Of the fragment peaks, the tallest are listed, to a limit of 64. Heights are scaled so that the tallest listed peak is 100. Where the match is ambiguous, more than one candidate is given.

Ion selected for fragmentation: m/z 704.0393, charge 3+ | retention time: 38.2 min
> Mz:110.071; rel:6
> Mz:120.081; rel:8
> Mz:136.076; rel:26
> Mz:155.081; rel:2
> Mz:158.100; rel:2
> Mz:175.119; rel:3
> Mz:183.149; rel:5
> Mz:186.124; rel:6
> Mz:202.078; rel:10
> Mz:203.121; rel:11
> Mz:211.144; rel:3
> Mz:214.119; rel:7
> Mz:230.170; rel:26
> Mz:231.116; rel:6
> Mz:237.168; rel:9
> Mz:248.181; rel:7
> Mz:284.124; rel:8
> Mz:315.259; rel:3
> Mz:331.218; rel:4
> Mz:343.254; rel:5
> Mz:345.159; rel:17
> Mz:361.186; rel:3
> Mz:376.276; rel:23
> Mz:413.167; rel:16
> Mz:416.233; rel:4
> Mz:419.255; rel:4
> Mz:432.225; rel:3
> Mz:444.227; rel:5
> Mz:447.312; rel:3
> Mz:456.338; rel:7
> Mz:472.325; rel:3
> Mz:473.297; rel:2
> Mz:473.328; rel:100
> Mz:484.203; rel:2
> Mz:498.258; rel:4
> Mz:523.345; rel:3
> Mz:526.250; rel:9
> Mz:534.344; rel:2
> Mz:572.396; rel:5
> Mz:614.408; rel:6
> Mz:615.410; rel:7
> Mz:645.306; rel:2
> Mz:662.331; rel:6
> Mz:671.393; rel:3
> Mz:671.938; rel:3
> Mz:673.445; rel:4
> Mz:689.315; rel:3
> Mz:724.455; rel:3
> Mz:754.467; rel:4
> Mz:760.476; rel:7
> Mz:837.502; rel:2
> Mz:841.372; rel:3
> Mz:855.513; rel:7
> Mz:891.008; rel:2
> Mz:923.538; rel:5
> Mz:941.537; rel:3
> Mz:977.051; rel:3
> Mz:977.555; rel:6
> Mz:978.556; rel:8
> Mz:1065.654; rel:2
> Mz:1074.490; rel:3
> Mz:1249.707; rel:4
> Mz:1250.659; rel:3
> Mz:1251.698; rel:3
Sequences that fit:
1. MVNVFAPGEEIYSTVPK[+229.1629] (confident)
PTMs: a TMT 6/10/11-plex tag on K17
Formula: C94[13C]4H153N20[15N]O28S
Precursor mass error: -2.8 ppm
Explained intensity: 68%
Bond coverage: 11 of 16
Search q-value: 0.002
Residues the ladder does not order: M1-V2, F5-A6, P7-E10
Marked peaks:
ion	m/z
imm F	120.081
imm Y	136.076
internal PG	155.081
internal VN-CO	186.124
a2	203.121
internal VN	214.119
tag ion	230.170
b2	231.116
y2(2+)	237.168
internal PGE	284.124
b3	345.159
internal NVF	361.186
y1	376.276
internal PGEE	413.167
a4	416.233
internal NVFA	432.225
b4	444.227
y2	473.328
internal PGEEI	526.250
y3	572.396
b6-NH3	645.306
b6	662.331
y4	673.445
internal PGEEIY	689.315
y5	760.476
y6	923.538
b10	1074.490

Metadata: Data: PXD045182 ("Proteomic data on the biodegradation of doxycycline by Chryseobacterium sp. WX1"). The sample material stems from Chryseobacterium sp. P567. Experimental condition: strain: WX1; material: cells; time: 24 h; medium: doxycycline degradation medium. Proteins were proteolysed with trypsin. The peptide ions were fragmented by HCD; the mass spectrometer was Orbitrap Exploris 480.